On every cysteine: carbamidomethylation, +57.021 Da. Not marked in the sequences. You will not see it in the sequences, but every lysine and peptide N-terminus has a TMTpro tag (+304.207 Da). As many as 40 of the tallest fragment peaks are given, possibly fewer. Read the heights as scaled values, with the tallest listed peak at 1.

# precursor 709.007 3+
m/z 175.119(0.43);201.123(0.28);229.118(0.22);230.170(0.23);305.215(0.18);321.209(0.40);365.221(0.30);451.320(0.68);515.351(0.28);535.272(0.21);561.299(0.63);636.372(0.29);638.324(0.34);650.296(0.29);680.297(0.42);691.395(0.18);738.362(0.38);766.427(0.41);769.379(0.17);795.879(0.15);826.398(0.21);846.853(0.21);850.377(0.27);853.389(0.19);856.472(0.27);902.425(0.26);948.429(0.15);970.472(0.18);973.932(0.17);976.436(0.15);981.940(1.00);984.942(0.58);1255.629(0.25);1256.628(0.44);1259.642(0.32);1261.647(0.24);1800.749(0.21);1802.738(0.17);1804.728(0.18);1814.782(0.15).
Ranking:
#1 DDDAETGLTDGEEK plus a sodium ion in place of a proton (+21.982 Da), site not determined, possible
Ions assigned:
- whole tag, 305.22
- y1, 451.32
- b2, 535.27
- y9++, 638.32
- b3, 650.30
- y3-H2O, 691.40
- y11++, 738.36
- y4, 766.43
- y12++, 795.88
- b5, 850.38
- y13++, 853.39

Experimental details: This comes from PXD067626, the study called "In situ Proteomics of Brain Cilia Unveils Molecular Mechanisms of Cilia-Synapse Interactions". Origin (species): Mus musculus. Sample conditions: extract: streptavidin-enriched biotinylated proteins; fraction: fraction 1. Enzymatic digestion was performed using trypsin. The peptide ions were fragmented by HCD.